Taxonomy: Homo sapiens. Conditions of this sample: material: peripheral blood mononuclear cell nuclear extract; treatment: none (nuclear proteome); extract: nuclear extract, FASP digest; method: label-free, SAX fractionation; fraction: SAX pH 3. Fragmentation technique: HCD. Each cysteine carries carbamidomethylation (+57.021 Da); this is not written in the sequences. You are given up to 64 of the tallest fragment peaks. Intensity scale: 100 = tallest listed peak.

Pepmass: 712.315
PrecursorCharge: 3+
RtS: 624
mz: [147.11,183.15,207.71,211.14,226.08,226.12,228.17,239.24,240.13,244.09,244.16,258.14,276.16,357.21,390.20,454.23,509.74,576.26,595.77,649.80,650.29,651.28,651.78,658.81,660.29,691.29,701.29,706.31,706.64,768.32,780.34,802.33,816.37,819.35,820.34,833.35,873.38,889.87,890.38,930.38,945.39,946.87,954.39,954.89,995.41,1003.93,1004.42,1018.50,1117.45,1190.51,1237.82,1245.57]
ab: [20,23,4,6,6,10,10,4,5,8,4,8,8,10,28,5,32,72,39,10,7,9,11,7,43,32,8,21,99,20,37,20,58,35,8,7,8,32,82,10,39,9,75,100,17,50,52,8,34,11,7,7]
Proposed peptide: KVENETDEGDKAQDGENEK - 0.90
Modified residues: none
Formula: C84H135N25O40
Theoretical neutral mass: 2133.9298 Da
Intensity explained: 88%
Cleavages seen: 14 of 18
Protein: SWI/SNF complex subunit SMARCC1 (SMARCC1, Q92922)
Assignments:
147.11  y(1)
211.14  b(2)-NH3
226.08  internal-EN-H2O
228.17  b(2)
244.09  internal-EN
258.14  y(2)-H2O
276.16  y(2)
357.21  b(3)
390.20  y(3)
454.23  b(4)-NH3
509.74  y(9)++
576.26  y(5)
595.77  y(11)++
649.80  b(12)-H2O++
650.29  b(12)-NH3++
651.28  y(12)-H2O++
651.78  y(12)-NH3++
658.81  b(12)++
660.29  y(12)++
691.29  y(6)
706.31  prec-H2O+++
706.64  prec-NH3+++
768.32  y(14)++
780.34  b(14)++
802.33  y(7)-NH3
816.37  b(7)
819.35  y(7)
873.38  b(16)++
889.87  y(16)++
890.38  y(8)
945.39  y(17)-H2O++
954.39  y(17)++
954.89  y(17)++ iso1
995.41  y(18)-NH3++
1003.93  y(18)++
1117.45  b(10)
1190.51  y(11)
1245.57  b(11)